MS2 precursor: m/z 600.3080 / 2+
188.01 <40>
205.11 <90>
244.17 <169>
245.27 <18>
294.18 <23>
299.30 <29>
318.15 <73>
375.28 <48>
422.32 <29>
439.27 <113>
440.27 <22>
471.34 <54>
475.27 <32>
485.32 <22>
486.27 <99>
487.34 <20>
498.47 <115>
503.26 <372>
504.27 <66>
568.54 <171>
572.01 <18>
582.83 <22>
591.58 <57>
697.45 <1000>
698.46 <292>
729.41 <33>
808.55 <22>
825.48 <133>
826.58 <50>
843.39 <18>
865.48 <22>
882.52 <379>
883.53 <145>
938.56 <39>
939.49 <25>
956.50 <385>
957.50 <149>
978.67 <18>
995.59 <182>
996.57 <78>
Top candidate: GM[+15.9949]IGQPEGGIPK - confident, 99%
Molecular formula: C51H86N14O17S; Calculated monoisotopic mass: 1198.6016 Da; Explained intensity: 89%; Bond coverage: 7 of 11; Residues whose order the peaks leave open: G1-M2, P6-E7, P11-K12
Annotation:
b2 205.11
y2 244.17
b3 318.15
b4 375.28
y5 471.34
a5 475.27
b5-H2O 485.32
b5-NH3 486.27
b5-NH3 M+1 487.34
y10++ 498.47
b5 503.26
b5 M+1 504.27
parent-H2O++ 591.58
y7 697.45
y7 M+1 698.46
b7 729.41
y8-NH3 808.55
y8 825.48
y8 M+1 826.58
b9 843.39
y9-NH3 865.48
y9 882.52
y9 M+1 883.53
b10-H2O 938.56
b10 956.50
b10 M+1 957.50
y10 995.59
y10 M+1 996.57

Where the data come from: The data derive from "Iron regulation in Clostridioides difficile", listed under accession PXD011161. Source organism: Clostridioides difficile 050-P50-2011. Recorded for this sample: material: cells (cytoplasmic proteome); genotype: wild type; treatment: high iron; dose: 15 µM iron; time: exponential growth phase; medium: Clostridium difficile minimal medium (CDMM). Proteins were digested with trypsin. Tandem mass spectra were obtained on LTQ Orbitrap Elite by means of CID fragmentation. The fragment scans are low resolution (about ±0.5 m/z).